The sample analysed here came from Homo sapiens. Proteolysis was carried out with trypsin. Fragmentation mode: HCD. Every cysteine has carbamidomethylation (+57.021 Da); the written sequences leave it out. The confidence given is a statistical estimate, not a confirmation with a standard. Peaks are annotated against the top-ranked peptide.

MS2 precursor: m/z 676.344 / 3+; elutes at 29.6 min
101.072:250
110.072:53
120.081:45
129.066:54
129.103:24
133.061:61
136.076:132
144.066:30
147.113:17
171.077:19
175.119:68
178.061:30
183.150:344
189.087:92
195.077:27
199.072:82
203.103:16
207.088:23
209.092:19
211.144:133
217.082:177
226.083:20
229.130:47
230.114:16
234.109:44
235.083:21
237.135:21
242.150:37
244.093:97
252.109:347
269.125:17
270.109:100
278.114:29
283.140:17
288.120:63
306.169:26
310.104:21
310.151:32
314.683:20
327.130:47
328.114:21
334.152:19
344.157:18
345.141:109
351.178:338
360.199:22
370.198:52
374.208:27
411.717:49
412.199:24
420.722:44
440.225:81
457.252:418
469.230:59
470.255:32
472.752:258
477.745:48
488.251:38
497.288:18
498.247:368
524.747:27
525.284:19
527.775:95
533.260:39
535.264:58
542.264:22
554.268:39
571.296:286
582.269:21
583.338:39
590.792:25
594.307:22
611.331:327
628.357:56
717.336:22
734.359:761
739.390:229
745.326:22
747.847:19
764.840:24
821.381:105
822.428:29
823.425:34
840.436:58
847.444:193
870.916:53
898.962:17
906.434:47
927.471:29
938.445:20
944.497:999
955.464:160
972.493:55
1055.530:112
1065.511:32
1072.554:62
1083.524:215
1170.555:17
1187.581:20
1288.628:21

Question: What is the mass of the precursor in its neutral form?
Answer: It comes to 2026.010 Da, via (m/z − 1.00728) × 3.

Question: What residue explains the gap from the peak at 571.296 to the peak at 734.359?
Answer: Observed difference: 163.063. Matching residue: tyrosine (Y). Residue mass: 163.063.

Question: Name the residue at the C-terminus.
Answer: Arginine, symbol R.

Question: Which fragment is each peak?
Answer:
- Q immonium, 101.072
- H immonium, 110.072
- F immonium, 120.081
- Y immonium, 136.076
- y1, 175.119
- PI-CO internal, 183.150
- TD-CO internal, 189.087
- TD-H2O internal, 199.072
- PI internal, 211.144
- TD internal, 217.082
- y4++, 229.130
- QT internal, 230.114
- LQ internal, 242.150
- DQ internal, 244.093
- NPG internal, 269.125
- YN internal, 278.114
- PGQ internal, 283.140
- b5++, 306.169
- QTD-H2O internal, 327.130
- QTD internal, 345.141
- b3, 351.178
- y3, 360.199
- b6++, 370.198
- PIY internal, 374.208
- b7-H2O++, 411.717
- b7++, 420.722
- y4-NH3, 440.225
- y4, 457.252
- b8-H2O++, 469.230
- a4, 470.255
- y8++, 472.752
- PIYN internal, 488.251
- b4, 498.247
- b9-H2O++, 533.260
- b9++, 542.264
- y5-NH3, 554.268
- y5, 571.296
- a5, 583.338
- b10++, 590.792
- b5, 611.331
- y6-NH3, 717.336
- y6, 734.359
- b6, 739.390
- b7-H2O, 822.428
- b7, 840.436
- y7, 847.444
- y8-NH3, 927.471
- b8-NH3, 938.445
- y8, 944.497
- b8, 955.464
- y9-NH3, 1055.530
- b9-H2O, 1065.511
- y9, 1072.554
- b9, 1083.524
- y10-NH3, 1170.555
- y10, 1187.581
- y11, 1288.628

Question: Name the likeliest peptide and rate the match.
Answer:
1. (+43.01)-GHLFLQTDQPIYNPGQR 99%

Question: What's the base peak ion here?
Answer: m/z 944.497 is due to y8, that is, the last 8 residues (PIYNPGQR), charge 1+.

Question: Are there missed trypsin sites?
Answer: No, none.

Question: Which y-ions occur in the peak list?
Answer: y1, y3, y4, y5, y6, y7, y8, y9, y10 and y11.